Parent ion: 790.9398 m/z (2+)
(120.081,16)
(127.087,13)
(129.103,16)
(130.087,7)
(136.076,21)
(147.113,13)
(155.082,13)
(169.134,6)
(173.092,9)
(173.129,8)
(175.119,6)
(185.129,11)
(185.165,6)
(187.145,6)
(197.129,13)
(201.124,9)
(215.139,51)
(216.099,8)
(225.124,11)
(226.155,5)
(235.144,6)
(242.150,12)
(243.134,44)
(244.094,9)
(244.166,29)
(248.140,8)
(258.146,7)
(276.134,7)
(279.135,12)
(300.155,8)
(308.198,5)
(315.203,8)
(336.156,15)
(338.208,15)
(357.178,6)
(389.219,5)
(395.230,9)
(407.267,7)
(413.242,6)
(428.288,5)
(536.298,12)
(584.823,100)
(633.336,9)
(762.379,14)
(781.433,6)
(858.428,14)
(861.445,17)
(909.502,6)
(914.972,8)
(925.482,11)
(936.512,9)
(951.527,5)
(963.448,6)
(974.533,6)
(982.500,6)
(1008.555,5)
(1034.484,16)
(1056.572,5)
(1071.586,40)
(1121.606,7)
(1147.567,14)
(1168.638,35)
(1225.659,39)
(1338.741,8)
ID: ELLGPPLVENGFAPK
Posterior probability: 99%
Modified residues: none
Molecular formula: C74H117N17O21
Monoisotopic mass: 1579.8610 Da
Mass error: +2.6 ppm
Backbone bonds with an ion: 11 of 14
Protein match: E3 SUMO-protein ligase RanBP2 (Ranbp2, Q9ERU9)
Protein's organism: Mus musculus
Order taken from the database: E1-L2, N10-F12
Identified fragments: y1 at 147.113; y2 at 244.166; y3 at 315.203; y6 at 633.336; y7 at 762.379; y8 at 861.445; y9 at 974.533; y10 at 1071.586; y10(2+) at 536.298; y11 at 1168.638; y11(2+) at 584.823; y12 at 1225.659; y13 at 1338.741; b2 at 243.134; b4 at 413.242; y1-H2O at 129.103; y1-NH3 at 130.087; y2-H2O at 226.155; b2-H2O at 225.124; b3-H2O at 338.208; b4-H2O at 395.230; a2 at 215.139; int. GP-CO at 127.087; int. GP at 155.082; int. EN-CO at 216.099; int. EN at 244.094; int. GFA at 276.134; int. PPL at 308.198; int. PPLV at 407.267; Imm-F at 120.081

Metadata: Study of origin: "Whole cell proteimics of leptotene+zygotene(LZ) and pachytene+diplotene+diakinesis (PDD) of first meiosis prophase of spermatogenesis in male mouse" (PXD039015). The origin of the sample is Mus musculus. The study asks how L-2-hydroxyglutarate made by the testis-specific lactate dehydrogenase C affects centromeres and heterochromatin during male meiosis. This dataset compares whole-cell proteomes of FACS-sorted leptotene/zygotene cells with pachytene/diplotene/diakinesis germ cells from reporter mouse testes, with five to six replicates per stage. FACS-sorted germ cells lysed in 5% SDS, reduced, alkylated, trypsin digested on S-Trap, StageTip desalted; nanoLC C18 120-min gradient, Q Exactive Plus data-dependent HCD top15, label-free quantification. The protein sample was treated with trypsin for digestion. Spectra from Q Exactive Plus, fragmentation method HCD.